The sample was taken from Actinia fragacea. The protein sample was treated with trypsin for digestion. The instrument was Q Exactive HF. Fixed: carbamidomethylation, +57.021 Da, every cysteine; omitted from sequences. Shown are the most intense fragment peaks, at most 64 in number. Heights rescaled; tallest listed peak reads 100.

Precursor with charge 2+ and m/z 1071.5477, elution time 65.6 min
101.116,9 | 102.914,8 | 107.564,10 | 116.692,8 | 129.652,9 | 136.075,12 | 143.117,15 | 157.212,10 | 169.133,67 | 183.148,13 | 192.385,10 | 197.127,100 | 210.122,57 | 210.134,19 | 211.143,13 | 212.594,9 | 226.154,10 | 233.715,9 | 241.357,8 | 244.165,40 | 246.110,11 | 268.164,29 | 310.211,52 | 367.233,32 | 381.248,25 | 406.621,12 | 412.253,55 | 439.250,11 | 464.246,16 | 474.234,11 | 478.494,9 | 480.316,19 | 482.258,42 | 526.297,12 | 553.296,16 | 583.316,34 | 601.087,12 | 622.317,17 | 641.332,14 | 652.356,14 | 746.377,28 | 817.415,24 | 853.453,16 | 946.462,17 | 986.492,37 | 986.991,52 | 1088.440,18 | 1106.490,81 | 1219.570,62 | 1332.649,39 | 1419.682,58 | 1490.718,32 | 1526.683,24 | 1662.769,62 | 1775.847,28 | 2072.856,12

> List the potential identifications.
AVPVLGDASLLCEAYGNPAPK
Conf.: 99%

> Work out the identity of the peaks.
immonium Y 136.075
a2 143.117
int. VP-CO 169.133
int. VP 197.127
y2-H2O 226.154
y2 244.165
b3 268.164
int. PVL 310.211
b4 367.233
y4 412.253
int. SLLC 474.234
b5 480.316
int. PVLGD 482.258
y5 526.297
int. PVLGDA 553.296
y6 583.316
b7 652.356
y7 746.377
y8 817.415
y9 946.462
y19^2 986.492
y19^2 isotope 986.991
y10 1106.490
y11 1219.570
y12 1332.649
y13 1419.682
y14 1490.718
y16 1662.769
y17 1775.847

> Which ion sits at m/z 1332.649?
The peak at m/z 1332.649 belongs to y12, i.e. the last 12 residues (LLCEAYGNPAPK), charge 1+.